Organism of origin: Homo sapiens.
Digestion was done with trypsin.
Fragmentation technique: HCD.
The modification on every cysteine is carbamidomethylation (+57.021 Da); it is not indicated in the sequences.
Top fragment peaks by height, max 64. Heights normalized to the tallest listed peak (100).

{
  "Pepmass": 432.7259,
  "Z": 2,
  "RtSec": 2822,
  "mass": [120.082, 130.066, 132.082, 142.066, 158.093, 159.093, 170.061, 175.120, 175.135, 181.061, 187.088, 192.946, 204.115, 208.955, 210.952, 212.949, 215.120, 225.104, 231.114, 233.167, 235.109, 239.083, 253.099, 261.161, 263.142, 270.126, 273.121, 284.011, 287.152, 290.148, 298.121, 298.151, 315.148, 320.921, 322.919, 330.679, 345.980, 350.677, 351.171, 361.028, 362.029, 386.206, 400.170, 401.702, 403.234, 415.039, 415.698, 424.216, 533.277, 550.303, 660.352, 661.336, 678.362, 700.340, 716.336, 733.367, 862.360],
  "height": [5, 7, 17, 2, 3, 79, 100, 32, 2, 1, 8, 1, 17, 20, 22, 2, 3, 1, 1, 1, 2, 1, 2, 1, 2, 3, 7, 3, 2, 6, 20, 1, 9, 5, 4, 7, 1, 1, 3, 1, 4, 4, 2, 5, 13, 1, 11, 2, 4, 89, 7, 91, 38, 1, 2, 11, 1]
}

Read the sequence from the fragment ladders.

Precursor (2+) at m/z 432.7259: neutral mass 863.437 Da.

y ladder, starting at 19.018 for water plus a proton, read from the C-terminus:
y1 175.120: +156.102 = R
y2 290.148: +115.028 = D
y3 403.234: +113.086 = L/I
y4 550.303: +147.069 = F
y5 678.362: +128.059 = Q
Delta (MH+ - last y): 186.08 = W

The peptide WQFLDR is the match, with a theoretical mass of 863.429 Da. The mass differences alone cannot distinguish L from I.

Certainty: 99%
Ions assigned:
ion	m/z
imm(F)	120.08
y1-NH3	158.09
imm(W)	159.09
y1	175.12
internal-FL-CO	233.17
internal-FL	261.16
y2-NH3	273.12
a2	287.15
y2	290.15
b2-NH3	298.12
b2	315.15
y5-H2O++	330.68
y3-NH3	386.21
y3	403.23
precursor-NH3++	424.22
y4-NH3	533.28
y4	550.30
y5-H2O	660.35
y5-NH3	661.34
y5	678.36